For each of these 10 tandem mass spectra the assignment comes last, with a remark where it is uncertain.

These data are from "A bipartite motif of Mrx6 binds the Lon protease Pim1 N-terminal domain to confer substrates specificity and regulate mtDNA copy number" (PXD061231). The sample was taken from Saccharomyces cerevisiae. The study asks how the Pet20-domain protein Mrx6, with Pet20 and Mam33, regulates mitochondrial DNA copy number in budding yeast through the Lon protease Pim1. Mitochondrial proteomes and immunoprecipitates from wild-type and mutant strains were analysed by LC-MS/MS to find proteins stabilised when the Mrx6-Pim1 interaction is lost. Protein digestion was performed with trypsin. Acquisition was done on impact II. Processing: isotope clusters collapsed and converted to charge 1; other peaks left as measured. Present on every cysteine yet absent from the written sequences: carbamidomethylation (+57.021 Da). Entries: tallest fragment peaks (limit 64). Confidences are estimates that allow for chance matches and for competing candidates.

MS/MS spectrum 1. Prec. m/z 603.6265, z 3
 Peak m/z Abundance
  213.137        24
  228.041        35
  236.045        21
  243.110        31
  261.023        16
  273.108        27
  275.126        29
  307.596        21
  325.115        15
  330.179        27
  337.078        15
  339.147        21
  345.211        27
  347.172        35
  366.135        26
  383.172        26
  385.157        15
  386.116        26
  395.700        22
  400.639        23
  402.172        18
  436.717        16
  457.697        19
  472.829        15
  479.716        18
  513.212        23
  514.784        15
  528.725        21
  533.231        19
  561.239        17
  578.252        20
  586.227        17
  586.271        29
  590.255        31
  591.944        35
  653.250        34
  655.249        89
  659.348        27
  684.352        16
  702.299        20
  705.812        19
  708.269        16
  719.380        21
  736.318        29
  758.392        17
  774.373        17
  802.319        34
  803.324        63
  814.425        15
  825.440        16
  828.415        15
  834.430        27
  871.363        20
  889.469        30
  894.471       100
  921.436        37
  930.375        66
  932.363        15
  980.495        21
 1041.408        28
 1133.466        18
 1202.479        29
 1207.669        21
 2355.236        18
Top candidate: RSSTINNDSDSLSSPTK
Estimated confidence: 0.90
Other contenders: none found
Calculated monoisotopic mass: 1807.8548 Da; Precursor mass error: +1.6 ppm; Residues the ladder does not order: R1-N6, N7-D8, S11-S14, P15-K17
Fragment assignments: 330.179 b6^2, 345.211 y3, 479.716 b9-NH3^2, 659.348 b6, 719.380 y7, 774.373 y15-H2O^2, 834.430 y8, 921.436 y9

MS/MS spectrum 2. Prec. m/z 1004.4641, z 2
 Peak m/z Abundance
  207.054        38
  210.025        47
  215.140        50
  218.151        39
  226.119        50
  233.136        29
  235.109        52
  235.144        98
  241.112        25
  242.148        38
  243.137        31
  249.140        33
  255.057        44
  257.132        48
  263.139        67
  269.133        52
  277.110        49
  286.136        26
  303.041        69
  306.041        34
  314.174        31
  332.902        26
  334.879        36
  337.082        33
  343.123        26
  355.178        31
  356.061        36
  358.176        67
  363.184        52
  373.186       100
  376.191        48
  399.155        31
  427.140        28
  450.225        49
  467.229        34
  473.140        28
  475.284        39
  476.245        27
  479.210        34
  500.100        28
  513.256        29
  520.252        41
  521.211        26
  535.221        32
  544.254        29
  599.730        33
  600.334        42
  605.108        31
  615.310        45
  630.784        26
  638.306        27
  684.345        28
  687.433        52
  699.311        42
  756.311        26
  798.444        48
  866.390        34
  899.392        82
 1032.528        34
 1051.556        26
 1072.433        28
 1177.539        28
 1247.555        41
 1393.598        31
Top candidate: IEPQFFEFASSSSTSTDK
Estimated confidence: 0.90
Other contenders: none found
Calculated monoisotopic mass: 2006.9109 Da; Precursor mass error: +1.4 ppm; Residues the ladder does not order: I1-E2, P3-F5, F6-A9, S13-T14, T16-K18
Fragment assignments: 215.140 a2, 243.137 b2, 363.184 y3, 450.225 y4, 615.310 b5, 638.306 y6, 899.392 y9, 1393.598 y13

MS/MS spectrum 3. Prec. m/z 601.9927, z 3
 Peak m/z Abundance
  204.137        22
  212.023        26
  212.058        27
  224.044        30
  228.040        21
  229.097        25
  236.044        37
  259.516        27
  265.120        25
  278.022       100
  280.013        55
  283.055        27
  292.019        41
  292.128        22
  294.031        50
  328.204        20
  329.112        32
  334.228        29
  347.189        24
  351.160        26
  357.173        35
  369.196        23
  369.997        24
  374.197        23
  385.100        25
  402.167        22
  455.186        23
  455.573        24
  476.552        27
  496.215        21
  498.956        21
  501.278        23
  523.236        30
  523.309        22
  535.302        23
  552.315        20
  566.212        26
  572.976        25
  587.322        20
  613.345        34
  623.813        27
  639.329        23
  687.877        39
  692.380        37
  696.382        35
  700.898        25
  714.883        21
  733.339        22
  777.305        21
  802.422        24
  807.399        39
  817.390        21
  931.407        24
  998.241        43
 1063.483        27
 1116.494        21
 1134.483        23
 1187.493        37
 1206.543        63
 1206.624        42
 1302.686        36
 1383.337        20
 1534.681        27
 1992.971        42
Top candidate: AINNNIMAVHIPNNLR
Estimated confidence: 0.60
Other contenders: none found
Fragment assignments: 587.322 b11-H2O^2, 613.345 y5, 687.877 y12-NH3^2, 696.382 y12^2

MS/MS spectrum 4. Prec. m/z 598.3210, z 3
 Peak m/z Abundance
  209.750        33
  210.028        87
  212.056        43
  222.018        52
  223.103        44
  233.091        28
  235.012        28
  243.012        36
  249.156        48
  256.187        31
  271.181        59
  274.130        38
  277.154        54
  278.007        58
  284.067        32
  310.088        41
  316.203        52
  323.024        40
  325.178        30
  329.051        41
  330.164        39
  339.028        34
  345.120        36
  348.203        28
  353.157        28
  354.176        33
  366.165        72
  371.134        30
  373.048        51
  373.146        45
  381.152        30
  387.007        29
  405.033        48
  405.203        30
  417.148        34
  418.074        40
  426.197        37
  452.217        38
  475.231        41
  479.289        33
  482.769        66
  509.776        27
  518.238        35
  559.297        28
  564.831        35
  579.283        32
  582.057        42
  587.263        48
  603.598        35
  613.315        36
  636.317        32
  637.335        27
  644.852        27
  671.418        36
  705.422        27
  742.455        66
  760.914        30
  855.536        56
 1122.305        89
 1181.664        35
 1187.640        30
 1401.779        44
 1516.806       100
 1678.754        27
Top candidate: LYDLTNIEELQWKK
Estimated confidence: 0.90
Other contenders: none found
Calculated monoisotopic mass: 1791.9407 Da; Precursor mass error: +0.3 ppm; Residues the ladder does not order: L1-Y2, N6-K14
Fragment assignments: 277.154 b2, 644.852 y10^2, 1187.640 y9, 1401.779 y11, 1516.806 y12

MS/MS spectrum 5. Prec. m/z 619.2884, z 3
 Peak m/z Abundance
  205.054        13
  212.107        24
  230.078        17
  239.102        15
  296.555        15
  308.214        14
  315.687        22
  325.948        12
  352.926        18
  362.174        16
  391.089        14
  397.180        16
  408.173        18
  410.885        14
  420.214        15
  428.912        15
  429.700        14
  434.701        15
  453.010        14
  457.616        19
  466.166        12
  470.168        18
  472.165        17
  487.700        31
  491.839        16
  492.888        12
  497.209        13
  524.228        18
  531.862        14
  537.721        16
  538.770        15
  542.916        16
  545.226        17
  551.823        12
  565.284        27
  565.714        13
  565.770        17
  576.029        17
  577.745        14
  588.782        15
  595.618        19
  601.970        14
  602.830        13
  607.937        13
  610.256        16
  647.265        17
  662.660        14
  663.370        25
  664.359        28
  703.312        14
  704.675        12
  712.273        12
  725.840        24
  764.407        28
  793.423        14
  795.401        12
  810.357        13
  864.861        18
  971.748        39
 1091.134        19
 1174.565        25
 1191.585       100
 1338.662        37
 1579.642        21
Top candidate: QTCQFPNDTTAETSKK
Estimated confidence: 0.90
Other contenders: none found
Calculated monoisotopic mass: 1854.8418 Da; Precursor mass error: +0.8 ppm; Residues the ladder does not order: Q1-T2, C3-Q4, P6-T9, A11-K16
Fragment assignments: 538.770 y10-H2O^2, 542.916 y14^3, 647.265 b5-H2O, 663.370 y6, 764.407 y7, 1174.565 y11-NH3, 1191.585 y11, 1338.662 y12

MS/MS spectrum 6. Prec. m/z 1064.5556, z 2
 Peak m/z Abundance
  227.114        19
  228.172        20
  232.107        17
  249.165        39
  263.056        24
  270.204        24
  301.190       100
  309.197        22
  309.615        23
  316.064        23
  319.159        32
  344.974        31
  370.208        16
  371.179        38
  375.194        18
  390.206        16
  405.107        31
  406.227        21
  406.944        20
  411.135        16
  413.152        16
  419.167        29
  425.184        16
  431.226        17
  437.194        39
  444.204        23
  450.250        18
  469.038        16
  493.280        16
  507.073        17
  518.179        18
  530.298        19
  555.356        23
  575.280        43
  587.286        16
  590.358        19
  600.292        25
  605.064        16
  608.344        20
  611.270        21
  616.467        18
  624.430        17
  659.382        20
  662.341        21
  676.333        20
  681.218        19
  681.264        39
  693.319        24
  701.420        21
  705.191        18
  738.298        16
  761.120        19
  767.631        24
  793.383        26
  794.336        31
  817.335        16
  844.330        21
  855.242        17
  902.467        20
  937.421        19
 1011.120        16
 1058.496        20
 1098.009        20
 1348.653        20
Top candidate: LYDECLYVAYTLPLLPGK
Estimated confidence: 0.60
Other contenders: none found
Fragment assignments: 249.165 a2, 301.190 y3, 659.382 y12-NH3^2, 681.264 b5, 794.336 b6

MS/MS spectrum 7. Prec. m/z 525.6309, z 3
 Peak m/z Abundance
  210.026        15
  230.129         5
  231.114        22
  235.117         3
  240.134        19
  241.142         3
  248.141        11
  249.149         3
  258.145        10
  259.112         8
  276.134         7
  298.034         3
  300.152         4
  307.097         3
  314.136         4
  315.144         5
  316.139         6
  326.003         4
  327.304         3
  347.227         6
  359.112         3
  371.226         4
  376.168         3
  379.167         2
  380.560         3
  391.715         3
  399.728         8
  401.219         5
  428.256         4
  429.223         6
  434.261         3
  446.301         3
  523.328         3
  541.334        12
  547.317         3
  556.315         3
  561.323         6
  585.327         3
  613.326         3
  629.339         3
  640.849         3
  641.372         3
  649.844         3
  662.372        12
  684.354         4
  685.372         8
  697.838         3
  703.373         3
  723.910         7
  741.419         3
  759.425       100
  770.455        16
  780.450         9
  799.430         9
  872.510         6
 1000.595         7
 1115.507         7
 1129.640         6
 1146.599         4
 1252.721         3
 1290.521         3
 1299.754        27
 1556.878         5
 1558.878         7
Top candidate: QFGLEKLPTDVSLK
Estimated confidence: 0.99
Other contenders: none found
Calculated monoisotopic mass: 1573.8716 Da; Precursor mass error: -0.4 ppm; Residues the ladder does not order: G3-L4, S12-K14
Fragment assignments: 240.134 EK-H2O internal, 248.141 a2, 258.145 EK internal, 259.112 b2-NH3, 276.134 b2, 314.136 PTD internal, 315.144 b3-H2O, 347.227 y3, 371.226 LEK internal, 399.728 b7-H2O^2, 446.301 y4, 556.315 y10-H2O^2, 561.323 y5, 641.372 y12-H2O^2, 649.844 b12-NH3^2, 662.372 y6, 685.372 b6-H2O, 703.373 b6, 723.910 y13^2, 741.419 y7-H2O, 759.425 y7, 799.430 b7-NH3, 872.510 y8, 1000.595 y9, 1129.640 y10, 1299.754 y12

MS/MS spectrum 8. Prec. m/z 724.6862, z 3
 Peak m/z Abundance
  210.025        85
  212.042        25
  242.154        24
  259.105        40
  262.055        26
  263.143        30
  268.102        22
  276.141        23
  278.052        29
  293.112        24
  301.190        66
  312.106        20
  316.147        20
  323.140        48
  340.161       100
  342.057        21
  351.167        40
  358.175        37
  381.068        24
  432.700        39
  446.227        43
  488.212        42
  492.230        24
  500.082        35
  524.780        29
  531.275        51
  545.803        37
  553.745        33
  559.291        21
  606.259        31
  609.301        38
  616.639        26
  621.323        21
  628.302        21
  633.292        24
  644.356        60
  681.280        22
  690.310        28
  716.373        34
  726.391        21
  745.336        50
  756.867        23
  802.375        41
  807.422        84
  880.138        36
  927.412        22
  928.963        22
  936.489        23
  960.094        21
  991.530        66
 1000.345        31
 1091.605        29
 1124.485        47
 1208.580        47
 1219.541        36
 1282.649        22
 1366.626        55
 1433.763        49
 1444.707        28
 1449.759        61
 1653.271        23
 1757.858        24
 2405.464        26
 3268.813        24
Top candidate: NRGCSGLTYDLQYITEPGK
Estimated confidence: 0.90
Other contenders: none found
Calculated monoisotopic mass: 2171.0317 Da; Precursor mass error: +2.3 ppm; Residues the ladder does not order: N1-C4, S5-L7, T8-D10, L11-Q12, T15-E16, P17-K19
Fragment assignments: 301.190 y3, 488.212 b4, 524.780 y9^2, 531.275 y5, 553.745 b10-H2O^2, 644.356 y6, 745.336 b7, 807.422 y7, 927.412 b16-H2O^2, 1124.485 b10, 1219.541 b11-H2O

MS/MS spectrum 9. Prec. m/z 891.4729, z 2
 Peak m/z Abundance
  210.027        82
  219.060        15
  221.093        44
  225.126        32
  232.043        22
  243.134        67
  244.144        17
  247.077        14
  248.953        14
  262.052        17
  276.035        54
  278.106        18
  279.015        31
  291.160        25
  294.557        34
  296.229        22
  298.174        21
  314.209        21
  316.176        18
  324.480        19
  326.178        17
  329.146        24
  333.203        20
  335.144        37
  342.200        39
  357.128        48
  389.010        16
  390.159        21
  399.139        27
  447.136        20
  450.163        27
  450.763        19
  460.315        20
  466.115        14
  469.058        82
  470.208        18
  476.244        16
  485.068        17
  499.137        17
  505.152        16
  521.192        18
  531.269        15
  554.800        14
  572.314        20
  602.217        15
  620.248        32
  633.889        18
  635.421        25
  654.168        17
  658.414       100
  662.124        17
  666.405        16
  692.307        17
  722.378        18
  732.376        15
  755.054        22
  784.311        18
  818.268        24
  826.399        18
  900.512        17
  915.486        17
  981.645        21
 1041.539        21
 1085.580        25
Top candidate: YGYGGDSTPIIPTLVTK
Estimated confidence: 0.90
Other contenders: none found
Calculated monoisotopic mass: 1780.9247 Da; Precursor mass error: +3.7 ppm; Residues the ladder does not order: Y1-G2, Y3-T8, P9-I11, P12-T13, L14-K17
Fragment assignments: 221.093 b2, 460.315 y4, 658.414 y6, 981.645 y9

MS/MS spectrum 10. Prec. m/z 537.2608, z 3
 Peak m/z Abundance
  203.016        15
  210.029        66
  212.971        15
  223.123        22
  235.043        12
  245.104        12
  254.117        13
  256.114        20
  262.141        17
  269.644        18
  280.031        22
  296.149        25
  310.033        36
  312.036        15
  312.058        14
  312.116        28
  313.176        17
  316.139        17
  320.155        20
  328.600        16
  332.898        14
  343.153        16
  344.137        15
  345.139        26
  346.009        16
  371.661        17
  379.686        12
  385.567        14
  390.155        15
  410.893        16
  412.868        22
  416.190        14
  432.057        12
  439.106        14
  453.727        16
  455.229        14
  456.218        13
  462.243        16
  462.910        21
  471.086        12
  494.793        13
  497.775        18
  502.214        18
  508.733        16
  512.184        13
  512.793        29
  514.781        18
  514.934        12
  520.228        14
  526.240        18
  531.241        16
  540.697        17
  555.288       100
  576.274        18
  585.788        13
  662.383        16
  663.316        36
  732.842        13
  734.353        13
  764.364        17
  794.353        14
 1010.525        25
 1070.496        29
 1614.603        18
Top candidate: ESIHSMEQLPSSHK
Estimated confidence: 0.60
Other contenders: none found
Fragment assignments: 343.153 b6^2, 555.288 y5